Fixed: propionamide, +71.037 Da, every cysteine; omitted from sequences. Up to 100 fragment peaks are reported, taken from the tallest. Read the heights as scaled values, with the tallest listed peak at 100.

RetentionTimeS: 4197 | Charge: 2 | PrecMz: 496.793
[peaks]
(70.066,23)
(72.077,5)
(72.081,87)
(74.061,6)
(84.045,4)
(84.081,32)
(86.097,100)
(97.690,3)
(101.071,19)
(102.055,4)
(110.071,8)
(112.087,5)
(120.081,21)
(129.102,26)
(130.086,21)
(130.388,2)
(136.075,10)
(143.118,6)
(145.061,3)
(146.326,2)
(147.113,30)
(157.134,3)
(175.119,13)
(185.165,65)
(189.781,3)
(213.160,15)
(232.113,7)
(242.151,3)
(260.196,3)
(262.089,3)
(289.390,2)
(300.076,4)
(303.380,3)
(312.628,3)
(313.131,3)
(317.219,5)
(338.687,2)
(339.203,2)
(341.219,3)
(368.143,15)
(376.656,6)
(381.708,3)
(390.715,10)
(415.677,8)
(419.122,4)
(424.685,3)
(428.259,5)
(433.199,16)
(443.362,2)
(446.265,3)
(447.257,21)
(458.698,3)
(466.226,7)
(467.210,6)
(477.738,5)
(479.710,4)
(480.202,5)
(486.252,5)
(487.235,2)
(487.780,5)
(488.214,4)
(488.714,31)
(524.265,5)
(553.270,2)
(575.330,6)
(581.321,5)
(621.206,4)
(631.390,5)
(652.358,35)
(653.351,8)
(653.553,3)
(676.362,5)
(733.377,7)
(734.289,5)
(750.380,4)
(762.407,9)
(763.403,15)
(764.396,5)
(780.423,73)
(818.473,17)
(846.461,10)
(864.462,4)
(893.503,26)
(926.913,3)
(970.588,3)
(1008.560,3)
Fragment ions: y1 (147.113) | y2 (260.196) | y3 (317.219) | y5 (581.321) | y6 (652.358) | y7 (780.423) | y7^2+ (390.715) | y8 (893.503) | y8^2+ (447.257) | b2 (213.160) | b3 (341.219) | b6 (676.362) | b7 (733.377) | b8 (846.461) | y1-H2O (129.102) | y1-NH3 (130.086) | y7-H2O (762.407) | y7-NH3 (763.403) | y7-H2O^2+ (381.708) | a2 (185.165) | a8 (818.473) | precursor-H2O^2+ (487.780) | internal-LQ (242.151) | immonium V (72.081) | immonium Q-NH3 (84.045) | immonium K-NH3 (84.081) | immonium L/I (86.097) | immonium Q (101.071)
Proposed peptides: {"VLQALEGLK plus a sodium ion in place of a proton (+21.982 Da), site not determined": "90%"}
Precursor neutral mass: 991.571 Da

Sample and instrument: The specimen is from Homo sapiens. The protein sample was treated with trypsin for digestion. Fragment spectra were generated by HCD and measured on Q Exactive HF.